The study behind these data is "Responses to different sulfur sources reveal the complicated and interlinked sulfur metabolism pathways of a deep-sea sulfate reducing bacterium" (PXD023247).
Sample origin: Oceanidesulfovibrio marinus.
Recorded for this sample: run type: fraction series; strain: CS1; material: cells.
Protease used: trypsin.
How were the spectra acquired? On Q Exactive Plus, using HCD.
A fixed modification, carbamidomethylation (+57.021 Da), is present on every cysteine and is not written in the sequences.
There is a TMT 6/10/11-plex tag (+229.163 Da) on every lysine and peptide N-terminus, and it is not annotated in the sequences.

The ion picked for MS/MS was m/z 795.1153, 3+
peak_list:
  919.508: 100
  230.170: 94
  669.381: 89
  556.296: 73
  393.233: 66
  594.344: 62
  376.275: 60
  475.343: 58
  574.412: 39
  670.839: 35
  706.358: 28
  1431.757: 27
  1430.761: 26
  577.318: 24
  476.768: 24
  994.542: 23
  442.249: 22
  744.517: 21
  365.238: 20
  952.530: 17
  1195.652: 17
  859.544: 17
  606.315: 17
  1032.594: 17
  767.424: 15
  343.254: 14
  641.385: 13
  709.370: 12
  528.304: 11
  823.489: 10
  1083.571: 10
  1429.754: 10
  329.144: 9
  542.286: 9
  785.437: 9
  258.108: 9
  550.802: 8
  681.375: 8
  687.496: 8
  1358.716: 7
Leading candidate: HIETLEMQEALN(+0.98)GLVVK
Chance of being right: 98%
Chemical formula: C100[13C]8H181N23[15N]2O32S
Theoretical neutral mass: 2382.3234 Da
Mass error: +0.3 ppm
Organism: Oceanidesulfovibrio marinus
Order not fixed by the main ion series: H1-L5
Labelled peaks:
230.17: tag ion
329.14: int. QEA
376.28: y1
475.34: y2
476.77: b6^2
542.29: b7^2
574.41: y3
606.32: b8^2
670.84: b9^2
687.50: y4
706.36: b10^2
744.52: y5
823.49: b5
859.54: y6
952.53: b6
1083.57: b7